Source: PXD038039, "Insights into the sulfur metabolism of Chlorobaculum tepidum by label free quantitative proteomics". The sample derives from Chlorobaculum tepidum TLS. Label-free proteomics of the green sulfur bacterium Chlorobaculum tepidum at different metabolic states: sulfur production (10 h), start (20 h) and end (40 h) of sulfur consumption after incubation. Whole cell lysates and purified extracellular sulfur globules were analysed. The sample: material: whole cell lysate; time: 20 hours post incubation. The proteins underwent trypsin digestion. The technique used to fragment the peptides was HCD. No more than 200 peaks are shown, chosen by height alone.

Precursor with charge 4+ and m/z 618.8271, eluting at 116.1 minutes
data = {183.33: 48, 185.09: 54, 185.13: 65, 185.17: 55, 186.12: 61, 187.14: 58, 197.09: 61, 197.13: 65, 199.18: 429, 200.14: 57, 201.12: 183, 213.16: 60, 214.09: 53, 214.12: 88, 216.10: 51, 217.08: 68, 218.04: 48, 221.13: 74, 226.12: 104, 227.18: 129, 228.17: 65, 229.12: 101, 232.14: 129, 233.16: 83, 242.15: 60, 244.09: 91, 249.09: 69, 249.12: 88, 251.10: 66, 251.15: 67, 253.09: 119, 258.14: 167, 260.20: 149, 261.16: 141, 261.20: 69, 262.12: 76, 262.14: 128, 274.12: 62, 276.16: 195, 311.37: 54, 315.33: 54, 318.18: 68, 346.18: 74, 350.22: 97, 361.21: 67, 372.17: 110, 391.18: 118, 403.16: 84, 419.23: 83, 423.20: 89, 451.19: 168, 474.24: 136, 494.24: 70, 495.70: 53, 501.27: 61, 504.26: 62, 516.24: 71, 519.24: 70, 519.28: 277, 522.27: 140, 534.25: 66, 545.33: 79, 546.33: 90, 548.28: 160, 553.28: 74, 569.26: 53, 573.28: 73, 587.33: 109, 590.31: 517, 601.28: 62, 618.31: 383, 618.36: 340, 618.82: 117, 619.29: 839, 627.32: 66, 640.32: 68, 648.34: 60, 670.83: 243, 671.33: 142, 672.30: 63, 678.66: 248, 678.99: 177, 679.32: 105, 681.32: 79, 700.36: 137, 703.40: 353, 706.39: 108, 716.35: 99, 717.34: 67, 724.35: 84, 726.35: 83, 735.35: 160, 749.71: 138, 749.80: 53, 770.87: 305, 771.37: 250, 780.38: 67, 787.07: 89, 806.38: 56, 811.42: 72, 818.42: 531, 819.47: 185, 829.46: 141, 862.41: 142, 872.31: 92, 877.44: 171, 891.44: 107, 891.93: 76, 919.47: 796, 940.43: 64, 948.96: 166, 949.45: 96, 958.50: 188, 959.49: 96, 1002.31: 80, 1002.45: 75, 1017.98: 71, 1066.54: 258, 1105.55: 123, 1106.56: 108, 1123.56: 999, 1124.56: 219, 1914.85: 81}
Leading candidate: IIVLHDGAIAESGTHEELLQNGR
Estimated probability: 99%
Next best: none
Modified residues: none
Formula: C106H174N32O36
Calculated mass: 2471.2769 Da
Matched intensity: 33%
Bond coverage: 18 of 22
Protein: ABC transporter, ATP-binding protein (CT1501, Q8KCC2)
Protein's organism: Chlorobaculum tepidum
Neutral mass: 2471.279 Da
Stretches of unproven order: G7-A8, G13-T14, E17-L18, G22-R23
Fragment matches: {"1123.56": "y21(2+)", "199.18": "a2", "770.87": "y14(2+)", "771.37": "y14(2+) M+1", "678.66": "y19(3+)", "670.83": "y12(2+)", "958.50": "y8", "819.47": "b8", "678.99": "y19(3+) M+1", "948.96": "y18(2+)", "735.35": "y13(2+)", "548.28": "y9(2+)", "671.33": "y12(2+) M+1", "829.46": "y7", "474.24": "y4", "232.14": "y2", "227.18": "b2", "618.82": "precursor(4+)", "587.33": "y5", "891.44": "y17(2+)", "679.32": "y19(3+) M+2", "716.35": "y20(3+)", "350.22": "int(VLH)", "959.49": "y8 M+1", "949.45": "y18(2+) M+1", "244.09": "int(DGA)", "423.20": "int(LHDG)", "787.07": "y22(3+)", "726.35": "y13-H2O(2+)", "346.18": "y3", "627.32": "y11(2+)", "940.43": "y18-NH3(2+)", "242.15": "int(GAI)"}
Probably mixed in: IGFTDIAGTVDK/2 at m/z 618.83, with y2 262.14, b3 318.18, y3 361.21, b4 419.23, y5 519.28, b5 534.25, y6 590.31, y7 703.40, y8 818.42, y9 919.47, y10 1066.54